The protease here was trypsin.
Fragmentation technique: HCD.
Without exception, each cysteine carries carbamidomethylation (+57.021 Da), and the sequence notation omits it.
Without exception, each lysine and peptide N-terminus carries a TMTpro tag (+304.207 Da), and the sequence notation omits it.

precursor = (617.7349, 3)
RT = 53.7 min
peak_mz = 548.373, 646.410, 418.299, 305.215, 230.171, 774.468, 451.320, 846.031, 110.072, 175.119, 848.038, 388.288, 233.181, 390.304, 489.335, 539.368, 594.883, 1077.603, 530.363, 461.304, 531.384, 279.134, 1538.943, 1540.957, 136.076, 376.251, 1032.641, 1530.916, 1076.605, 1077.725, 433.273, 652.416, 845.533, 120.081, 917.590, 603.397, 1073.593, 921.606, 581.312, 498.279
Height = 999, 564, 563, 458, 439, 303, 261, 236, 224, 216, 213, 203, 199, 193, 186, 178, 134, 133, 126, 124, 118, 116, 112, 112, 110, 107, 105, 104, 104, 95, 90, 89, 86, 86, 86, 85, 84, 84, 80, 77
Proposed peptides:
- LLDQPKPK	99%
Modifications: only the fixed ones
Elemental formula: C67[13C]21H150N14[15N]6O21
Theoretical neutral mass: 1850.1811 Da
Share of listed intensity explained: 53%
Source protein: FERM, ARHGEF and pleckstrin domain-containing protein 2 (FARP2, O94887)
Location: 322-329
Protein's organism: Homo sapiens
Order taken from the database: P5-K6
Annotated peaks: y2 (548.373), b3 (646.410), b1 (418.299), tag ion (305.215), b4 (774.468), y1 (451.320), a1 (390.304), y4 2+ (539.368), y5-NH3 2+ (594.883), y2-H2O (530.363), b2 (531.384), y4 (1077.725), b6 2+ (652.416), y5 2+ (603.397)